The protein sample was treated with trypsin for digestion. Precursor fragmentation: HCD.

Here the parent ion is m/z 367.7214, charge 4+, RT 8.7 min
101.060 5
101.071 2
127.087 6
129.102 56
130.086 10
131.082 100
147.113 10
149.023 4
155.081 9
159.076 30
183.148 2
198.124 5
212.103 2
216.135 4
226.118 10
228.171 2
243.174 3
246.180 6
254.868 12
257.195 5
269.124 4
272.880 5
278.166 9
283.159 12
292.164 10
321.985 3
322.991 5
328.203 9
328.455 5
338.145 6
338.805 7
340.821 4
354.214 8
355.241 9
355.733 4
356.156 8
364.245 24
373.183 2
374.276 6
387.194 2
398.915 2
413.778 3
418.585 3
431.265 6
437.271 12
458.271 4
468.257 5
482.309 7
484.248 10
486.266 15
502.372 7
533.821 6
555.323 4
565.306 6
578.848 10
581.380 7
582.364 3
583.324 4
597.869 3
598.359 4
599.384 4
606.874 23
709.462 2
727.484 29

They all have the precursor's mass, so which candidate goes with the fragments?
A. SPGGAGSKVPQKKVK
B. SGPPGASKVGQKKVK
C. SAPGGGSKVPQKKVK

C fits best. Compare the matched b and y ions: 7 for A, 4 for B and 10 for C.

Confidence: 0.99
Assigned peaks: 147.113: y(1); 246.180: y(2); 374.276: y(3); 502.372: y(4); 727.484: y(6); 364.245: y(6)²⁺; 413.778: y(7)²⁺; 606.874: y(12)²⁺; 437.271: y(13)³⁺; 328.203: y(13)⁴⁺; 159.076: b(2); 129.102: y(1)-H2O; 130.086: y(1)-NH3; 228.171: y(2)-H2O; 243.174: y(4)-NH3²⁺; 355.733: y(6)-NH3²⁺; 597.869: y(12)-H2O²⁺; 598.359: y(12)-NH3²⁺; 131.082: a(2); 127.087: internal PG-CO; 155.081: internal PG; 198.124: internal PQ-CO; 212.103: internal PGG; 216.135: internal SK; 226.118: internal PQ; 257.195: internal KK; 269.124: internal PGGG; 354.214: internal PQK; 356.156: internal PGGGS; 482.309: internal PQKK; 484.248: internal PGGGSK; 581.380: internal PQKKV; 101.071: Q immonium; 328.455: y(13)⁴⁺ M+1